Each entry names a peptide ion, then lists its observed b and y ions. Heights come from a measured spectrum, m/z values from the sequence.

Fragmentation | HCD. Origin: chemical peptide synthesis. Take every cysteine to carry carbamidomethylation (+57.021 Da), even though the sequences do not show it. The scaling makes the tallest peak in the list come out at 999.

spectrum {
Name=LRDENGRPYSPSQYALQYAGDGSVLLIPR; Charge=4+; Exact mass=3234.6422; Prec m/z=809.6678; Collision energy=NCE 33
No.	mass	I	Annotation
1	175.119	167	y1
2	272.172	831	y2
3	343.167	15	b6²⁺
4	385.256	516	y3
5	421.217	24	b7²⁺
6	458.225	21	b12³⁺
7	498.340	427	y4
8	500.911	27	b13³⁺
9	514.262	33	b4
10	555.266	114	b14³⁺
11	578.945	145	b15³⁺
12	594.791	115	b10²⁺
13	611.424	593	y5
14	616.639	45	b16³⁺
15	659.326	13	b17³⁺
16	686.834	95	b12²⁺
17	710.492	214	y6
18	713.680	134	b18³⁺
19	737.359	58	b19³⁺
20	750.863	697	b13²⁺
21	797.524	124	y7
22	832.395	454	b14²⁺
23	841.427	22	b7
24	867.913	999	b15²⁺
25	924.455	543	b16²⁺
26	969.573	148	y9
27	988.485	884	b17²⁺
28	989.493	686	y27³⁺
29	1026.594	710	y10
30	1041.527	25	y28³⁺
31	1070.016	118	b18²⁺
32	1097.631	327	y11
33	1105.535	82	b19²⁺
34	1134.046	30	b20²⁺
35	1191.559	58	b21²⁺
36	1220.070	23	b22²⁺
37	1260.695	192	y12
38	1263.586	59	b23²⁺
39	1313.120	61	b24²⁺
40	1369.662	22	b25²⁺
41	1388.753	40	y13
}

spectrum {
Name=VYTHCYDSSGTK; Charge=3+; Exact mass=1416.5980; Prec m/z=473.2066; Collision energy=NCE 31
No.	mass	I	Annotation
1	147.113	114	y1
2	248.160	58	y2
3	263.139	88	b2
4	305.182	68	y3
5	392.214	87	y4
6	459.187	20	y8²⁺
7	479.246	270	y5
8	501.246	18	b4
9	527.717	910	y9²⁺
10	578.240	852	y10²⁺
11	594.273	169	y6
12	659.772	999	y11²⁺
13	661.276	17	b5
14	757.336	182	y7
15	917.367	494	y8
16	1054.426	93	y9
17	1155.474	14	y10
}

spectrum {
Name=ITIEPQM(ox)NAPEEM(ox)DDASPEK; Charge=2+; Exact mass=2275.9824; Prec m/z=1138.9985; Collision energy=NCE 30
No.	mass	I	Annotation
1	215.139	270	b2
2	373.208	669	y3
3	457.266	79	b4
4	460.240	303	y4
5	531.277	220	y5
6	646.304	88	y6
7	908.367	73	y8
8	910.869	999	y16²⁺
9	1263.505	850	y11
10	1334.542	152	y12
11	1448.585	169	y13
}

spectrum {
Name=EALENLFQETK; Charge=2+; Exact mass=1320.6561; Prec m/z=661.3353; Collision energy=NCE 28
No.	mass	I	Annotation
1	147.113	177	y1
2	201.087	390	b2
3	248.160	189	y2
4	314.171	164	b3
5	377.203	187	y3
6	443.214	47	b4
7	504.753	38	y8²⁺
8	505.262	303	y4
9	557.257	47	b5
10	561.295	178	y9²⁺
11	596.814	31	y10²⁺
12	652.330	999	y5
13	670.341	54	b6
14	765.414	283	y6
15	817.409	34	b7
16	879.457	680	y7
17	1008.500	495	y8
18	1121.584	215	y9
}

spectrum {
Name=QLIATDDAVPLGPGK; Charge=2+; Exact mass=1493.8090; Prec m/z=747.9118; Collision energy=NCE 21
No.	mass	I	Annotation
1	147.113	6	y1
2	204.134	4	y2
3	242.150	300	b2
4	301.187	80	y3
5	355.234	269	b3
6	358.208	137	y4
7	426.271	107	b4
8	471.293	16	y5
9	527.319	47	b5
10	535.280	14	y11²⁺
11	568.345	999	y6
12	570.798	52	y12²⁺
13	627.340	77	y13²⁺
14	642.346	27	b6
15	667.414	94	y7
16	683.882	13	y14²⁺
17	757.373	19	b7
18	828.410	42	b8
19	853.478	84	y9
20	927.478	223	b9
21	968.505	188	y10
22	1024.531	3	b10
23	1069.552	252	y11
24	1137.615	25	b11
25	1140.589	357	y12
26	1194.636	15	b12
27	1253.674	209	y13
28	1366.758	4	y14
}

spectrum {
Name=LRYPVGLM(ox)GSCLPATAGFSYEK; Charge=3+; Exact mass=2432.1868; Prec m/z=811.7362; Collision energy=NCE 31
No.	mass	I	Annotation
1	147.113	81	y1
2	270.192	65	b2
3	276.155	28	y2
4	400.245	31	b7²⁺
5	433.256	62	b3
6	439.219	30	y3
7	473.763	123	b8²⁺
8	502.273	62	b9²⁺
9	526.251	91	y4
10	535.761	291	y10²⁺
11	545.789	88	b10²⁺
12	592.303	24	y11²⁺
13	625.805	96	b11²⁺
14	629.377	196	b5
15	673.319	57	y5
16	682.347	75	b12²⁺
17	686.398	82	b6
18	730.341	164	y6
19	799.482	208	b7
20	801.378	155	y7
21	902.425	255	y8
22	946.518	81	b8
23	973.463	139	y9
24	1003.539	43	b9
25	1070.515	999	y10
26	1090.571	70	b10
27	1183.599	68	y11
28	1250.602	106	b11
29	1343.630	33	y12
30	1363.686	109	b12
}

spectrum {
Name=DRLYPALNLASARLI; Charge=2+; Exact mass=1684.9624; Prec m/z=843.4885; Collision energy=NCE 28
No.	mass	I	Annotation
1	245.186	12	y2
2	272.135	34	b2
3	385.219	16	b3
4	528.795	20	b9²⁺
5	548.283	39	b4
6	569.851	34	y11²⁺
7	630.393	13	y6
8	651.382	18	y12²⁺
9	721.399	177	b13²⁺
10	777.941	74	b14²⁺
11	785.975	999	y14²⁺
12	829.457	18	b7
13	857.520	23	y8
14	943.500	15	b8
15	970.604	11	y9
16	1056.584	14	b9
17	1127.621	19	b10
18	1138.694	107	y11
19	1214.653	14	b11
20	1301.758	23	y12
21	1414.842	44	y13
}

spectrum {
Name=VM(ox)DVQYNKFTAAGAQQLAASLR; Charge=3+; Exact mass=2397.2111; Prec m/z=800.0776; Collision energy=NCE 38
No.	mass	I	Annotation
1	175.119	872	y1
2	247.111	503	b2
3	288.203	152	y2
4	362.138	999	b3
5	375.235	263	y3
6	446.272	567	y4
7	461.206	357	b4
8	517.309	874	y5
9	589.265	135	b5
10	630.393	789	y6
11	758.452	770	y7
12	886.510	553	y8
13	957.548	167	y9
14	994.466	197	b8
15	1014.569	820	y10
16	1085.606	580	y11
17	1156.643	404	y12
18	1257.691	377	y13
19	1404.759	215	y14
}

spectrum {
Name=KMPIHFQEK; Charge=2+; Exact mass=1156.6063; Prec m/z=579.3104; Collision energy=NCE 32
No.	mass	I	Annotation
1	147.113	138	y1
2	260.143	140	b2
3	276.155	58	y2
4	344.674	116	y5²⁺
5	401.216	113	y6²⁺
6	404.214	64	y3
7	449.743	451	y7²⁺
8	506.258	22	b8²⁺
9	515.263	84	y8²⁺
10	551.282	246	y4
11	607.338	19	b5
12	688.341	433	y5
13	801.425	96	y6
14	882.465	47	b7
15	898.478	999	y7
16	1029.519	150	y8
}